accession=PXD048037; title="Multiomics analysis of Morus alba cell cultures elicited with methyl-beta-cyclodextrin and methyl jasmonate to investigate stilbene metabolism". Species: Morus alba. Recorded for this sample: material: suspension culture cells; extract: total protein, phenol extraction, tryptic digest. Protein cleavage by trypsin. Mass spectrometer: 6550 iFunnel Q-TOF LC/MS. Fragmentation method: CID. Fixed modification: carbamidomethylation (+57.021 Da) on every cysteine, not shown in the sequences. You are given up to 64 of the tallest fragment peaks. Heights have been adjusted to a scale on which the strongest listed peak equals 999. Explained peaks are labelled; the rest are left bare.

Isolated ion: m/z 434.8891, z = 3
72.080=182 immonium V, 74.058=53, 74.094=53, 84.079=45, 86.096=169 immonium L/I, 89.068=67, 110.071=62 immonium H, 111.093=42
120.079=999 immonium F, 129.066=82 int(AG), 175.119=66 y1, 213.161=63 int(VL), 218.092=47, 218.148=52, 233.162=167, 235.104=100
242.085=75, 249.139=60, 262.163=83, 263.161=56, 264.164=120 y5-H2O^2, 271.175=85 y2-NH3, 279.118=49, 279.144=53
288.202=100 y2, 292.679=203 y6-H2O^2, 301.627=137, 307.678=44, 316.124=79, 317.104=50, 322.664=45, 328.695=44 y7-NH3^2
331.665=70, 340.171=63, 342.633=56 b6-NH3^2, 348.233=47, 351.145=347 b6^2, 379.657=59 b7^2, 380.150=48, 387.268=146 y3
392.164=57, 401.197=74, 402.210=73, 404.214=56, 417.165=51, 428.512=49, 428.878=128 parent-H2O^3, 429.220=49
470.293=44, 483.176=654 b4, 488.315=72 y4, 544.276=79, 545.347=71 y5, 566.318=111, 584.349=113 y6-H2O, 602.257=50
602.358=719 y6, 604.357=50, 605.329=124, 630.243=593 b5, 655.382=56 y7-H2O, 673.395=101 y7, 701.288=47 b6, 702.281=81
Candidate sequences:
  HQGCFAGGTVLR [90%]
Theoretical neutral mass: 1301.6299 Da; Mass error: +11.9 ppm; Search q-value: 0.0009; Observed mass: 1301.645 Da